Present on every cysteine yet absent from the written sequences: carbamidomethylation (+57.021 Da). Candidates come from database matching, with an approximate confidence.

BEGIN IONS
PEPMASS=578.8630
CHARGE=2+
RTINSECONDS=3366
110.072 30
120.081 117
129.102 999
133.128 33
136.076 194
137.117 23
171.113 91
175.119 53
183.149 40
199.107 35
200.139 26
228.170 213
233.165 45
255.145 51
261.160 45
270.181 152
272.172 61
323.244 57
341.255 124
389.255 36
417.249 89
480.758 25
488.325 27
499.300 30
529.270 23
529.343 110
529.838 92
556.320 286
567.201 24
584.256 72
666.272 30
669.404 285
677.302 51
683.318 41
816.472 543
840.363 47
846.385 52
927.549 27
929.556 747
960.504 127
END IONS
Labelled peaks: 175.119 (y1+ +R); 272.172 (y2+ +P); 499.300 (y4+ +NL); 556.320 (y5+ +G); 669.404 (y6+ +I); 816.472 (y7+ +F); 929.556 (y8+ +L); 228.170 (b2+ +VK); 341.255 (b3+ +L); 488.325 (b4+ +F); 255.145 (y2-NH3+); 323.244 (b3-H2O+); 171.113 (internal-IG); 233.165 (internal-LF-CO); 261.160 (internal-LF); 389.255 (internal-KLF); 120.081 (Imm-F)
Best candidate: VKLFIGNLPR (prob. 0.99)
Modified residues: none | Matched intensity: 55% | Bonds covered: 7 of 9 | Stretches of unproven order: V1-K2, N7-L8

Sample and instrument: The sample material stems from Homo sapiens. Sample details: extract: whole proteome; method: triplex SILAC (light/medium/heavy), basic reversed-phase fractionation, Q Exactive; silac mix: light DMSO, medium lenalidomide 1 uM, heavy lenalidomide 10 uM; fraction: 01. Digest: trypsin. Fragmentation by HCD.